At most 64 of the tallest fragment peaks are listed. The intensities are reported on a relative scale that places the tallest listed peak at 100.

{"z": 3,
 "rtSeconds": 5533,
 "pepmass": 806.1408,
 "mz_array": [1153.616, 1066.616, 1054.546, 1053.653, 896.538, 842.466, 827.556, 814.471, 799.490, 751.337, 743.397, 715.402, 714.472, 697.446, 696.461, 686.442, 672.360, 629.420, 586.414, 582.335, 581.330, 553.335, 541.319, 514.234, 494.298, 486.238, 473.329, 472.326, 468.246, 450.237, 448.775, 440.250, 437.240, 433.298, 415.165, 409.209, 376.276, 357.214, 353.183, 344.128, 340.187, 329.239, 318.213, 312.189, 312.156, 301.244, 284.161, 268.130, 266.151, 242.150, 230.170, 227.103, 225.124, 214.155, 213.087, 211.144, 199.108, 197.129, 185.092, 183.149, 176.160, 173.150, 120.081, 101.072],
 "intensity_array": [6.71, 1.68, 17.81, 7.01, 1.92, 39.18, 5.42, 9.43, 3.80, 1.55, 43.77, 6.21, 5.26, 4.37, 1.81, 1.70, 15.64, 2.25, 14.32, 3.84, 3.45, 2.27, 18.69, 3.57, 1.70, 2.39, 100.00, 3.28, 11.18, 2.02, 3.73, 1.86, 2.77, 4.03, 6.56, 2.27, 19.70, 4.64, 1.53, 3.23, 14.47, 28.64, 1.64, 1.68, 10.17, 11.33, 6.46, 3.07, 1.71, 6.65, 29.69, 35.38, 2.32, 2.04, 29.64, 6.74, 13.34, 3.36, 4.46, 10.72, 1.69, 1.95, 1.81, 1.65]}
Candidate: [+229.1629]-VPDMAVPDVPLPELQLPK[+229.1629]
Chance of being right: 0.99
Other contenders: none found
PTMs: a TMT 6/10/11-plex tag on the N-terminus and a TMT 6/10/11-plex tag on K18 | Molecular formula: C106[13C]8H188N22[15N]2O30S | Calculated monoisotopic mass: 2415.3853 Da | Residues the ladder does not order: P2-D3, P7-D8, P10-L11, P12-E13
Interpreted peaks:
101.072  immonium Q
183.149  internal PL-CO
185.092  internal PD-CO
197.129  internal VP
199.108  internal PE-CO
211.144  internal PL
213.087  internal PD
214.155  internal LQ-CO
227.103  internal PE
230.170  intact tag
242.150  internal LQ
301.244  a1
312.156  internal VPD
329.239  b1
340.187  internal LPE
344.128  internal PDM
376.276  y1
409.209  internal PDVP
415.165  internal PDMA
437.240  internal PLPE
468.246  internal PELQ
473.329  y2
514.234  internal PDMAV
541.319  b3
581.330  internal PELQL
586.414  y3
672.360  b4
696.461  y4-H2O
697.446  y4-NH3
714.472  y4
715.402  a5
743.397  b5
814.471  a6
827.556  y5
842.466  b6
1053.653  y7
1054.546  b8
1153.616  b9

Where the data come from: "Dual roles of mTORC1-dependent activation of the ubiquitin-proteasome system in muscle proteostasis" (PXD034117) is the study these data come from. Biological source: Mus musculus. Protease: trypsin. Spectra were acquired on Q Exactive HF.